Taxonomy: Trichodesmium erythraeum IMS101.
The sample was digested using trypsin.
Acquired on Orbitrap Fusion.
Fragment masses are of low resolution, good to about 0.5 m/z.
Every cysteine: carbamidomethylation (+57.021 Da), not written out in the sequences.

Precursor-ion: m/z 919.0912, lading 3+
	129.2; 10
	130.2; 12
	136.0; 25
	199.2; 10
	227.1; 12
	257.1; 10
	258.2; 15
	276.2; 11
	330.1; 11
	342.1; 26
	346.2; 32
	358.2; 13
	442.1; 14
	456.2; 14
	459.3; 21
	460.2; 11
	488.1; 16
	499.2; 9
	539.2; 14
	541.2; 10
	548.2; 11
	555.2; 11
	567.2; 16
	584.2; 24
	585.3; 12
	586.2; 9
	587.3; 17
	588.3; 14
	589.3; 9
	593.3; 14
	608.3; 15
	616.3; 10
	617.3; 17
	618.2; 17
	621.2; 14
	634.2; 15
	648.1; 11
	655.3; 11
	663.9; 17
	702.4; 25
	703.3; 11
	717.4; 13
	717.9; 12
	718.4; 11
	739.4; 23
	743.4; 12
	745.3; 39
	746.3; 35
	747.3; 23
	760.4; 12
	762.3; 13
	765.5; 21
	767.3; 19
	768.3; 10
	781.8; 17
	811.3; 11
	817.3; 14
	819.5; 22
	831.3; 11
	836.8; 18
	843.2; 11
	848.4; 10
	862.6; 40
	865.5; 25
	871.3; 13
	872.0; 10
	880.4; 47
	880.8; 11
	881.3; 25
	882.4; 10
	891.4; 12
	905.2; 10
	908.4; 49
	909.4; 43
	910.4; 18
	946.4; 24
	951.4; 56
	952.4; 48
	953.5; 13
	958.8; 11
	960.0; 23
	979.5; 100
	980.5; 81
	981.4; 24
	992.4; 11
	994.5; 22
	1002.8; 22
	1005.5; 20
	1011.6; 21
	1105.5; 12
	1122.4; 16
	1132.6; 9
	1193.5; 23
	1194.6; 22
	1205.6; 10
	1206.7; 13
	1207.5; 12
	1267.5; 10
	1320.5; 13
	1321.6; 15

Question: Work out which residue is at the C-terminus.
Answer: That is lysine (K).

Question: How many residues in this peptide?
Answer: Its length is 23 residues.

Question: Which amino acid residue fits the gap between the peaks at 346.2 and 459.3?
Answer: They sit 113.1 apart, and that matches leucine or isoleucine (L/I) (residue mass 113.1).

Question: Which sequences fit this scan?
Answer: RMTVEQYAPEDNQAQEYDQLAQK, 99%

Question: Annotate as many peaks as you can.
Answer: 346.2 -> y3+, 459.3 -> y4+, 587.3 -> y5+, 702.4 -> y6+, 865.5 -> y7+, 994.5 -> y8+, 1122.4 -> y9+, 1193.5 -> y10+, 1321.6 -> y11+, 617.3 -> b5+, 745.3 -> b6+, 908.4 -> b7+, 979.5 -> b8+, 1320.5 -> b11+, 717.9 -> b12++, 781.8 -> b13++, 817.3 -> b14++, 946.4 -> b16++, 258.2 -> y2-NH3+, 848.4 -> y7-NH3+, 1105.5 -> y9-NH3+, 891.4 -> b7-NH3+, 717.4 -> a6+, 951.4 -> a8+, 1205.6 -> b10+ or b20++, 136.0 -> immonium Y, 703.3 -> y6+ isotope